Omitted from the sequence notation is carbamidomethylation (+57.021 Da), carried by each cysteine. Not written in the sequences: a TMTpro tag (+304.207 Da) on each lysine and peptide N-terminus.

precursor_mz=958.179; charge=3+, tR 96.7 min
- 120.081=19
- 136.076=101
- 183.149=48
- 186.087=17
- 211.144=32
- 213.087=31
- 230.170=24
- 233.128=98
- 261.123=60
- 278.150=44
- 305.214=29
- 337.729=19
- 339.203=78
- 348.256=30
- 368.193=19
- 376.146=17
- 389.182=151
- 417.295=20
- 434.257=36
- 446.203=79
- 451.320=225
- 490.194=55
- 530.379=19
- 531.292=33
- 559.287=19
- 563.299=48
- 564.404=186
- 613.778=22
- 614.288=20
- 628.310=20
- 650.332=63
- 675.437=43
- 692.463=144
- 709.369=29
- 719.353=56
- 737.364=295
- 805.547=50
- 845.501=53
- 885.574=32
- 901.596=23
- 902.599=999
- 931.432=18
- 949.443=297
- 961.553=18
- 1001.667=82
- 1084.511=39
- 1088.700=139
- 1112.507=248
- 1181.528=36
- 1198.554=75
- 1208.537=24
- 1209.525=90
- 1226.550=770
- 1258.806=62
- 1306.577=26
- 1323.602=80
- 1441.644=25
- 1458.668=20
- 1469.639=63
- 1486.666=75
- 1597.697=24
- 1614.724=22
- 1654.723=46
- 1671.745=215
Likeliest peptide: EESSPDYNPYQGISVPLQLK
ID confidence: 99%
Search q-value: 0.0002
Protein match: Secretogranin-2 (Scg2, P10362)
Residues: 72-91
Organism: Rattus norvegicus
Order not shown by the fragments: P5-D6
Fragment assignments: 136.076: immonium Y, 183.149: int PL-CO, 186.087: int QG, 211.144: int PL, 213.087: int PD, 233.128: int PY-CO, 261.123: int PY, 305.214: tag ion, 339.203: int PLQ, 389.182: int PYQ, 434.257: b1, 446.203: int PYQG, 451.320: y1, 490.194: int PDYN, 559.287: int PYQGI, 563.299: b2, 564.404: y2, 650.332: b3, 675.437: y3-NH3, 692.463: y3, 709.369: a4, 719.353: b4-H2O, 737.364: b4, 805.547: y4, 885.574: y5-NH3, 902.599: y5, 931.432: b6-H2O, 949.443: b6, 1001.667: y6, 1084.511: a7, 1088.700: y7, 1112.507: b7, 1198.554: a8, 1208.537: b8-H2O, 1209.525: b8-NH3, 1226.550: b8, 1258.806: y9, 1306.577: b9-NH3, 1323.602: b9, 1458.668: a10, 1469.639: b10-NH3, 1486.666: b10, 1597.697: b11-NH3, 1614.724: b11, 1654.723: b12-NH3, 1671.745: b12

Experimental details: The sample was sourced from Rattus norvegicus. Recorded for this sample: material: hippocampus; time: aged (70 weeks old at start); tmt mix: ethanol gavage and water gavage rats; fraction: 22. Peptides were generated by digestion with trypsin. What were the spectra measured on? Q Exactive HF.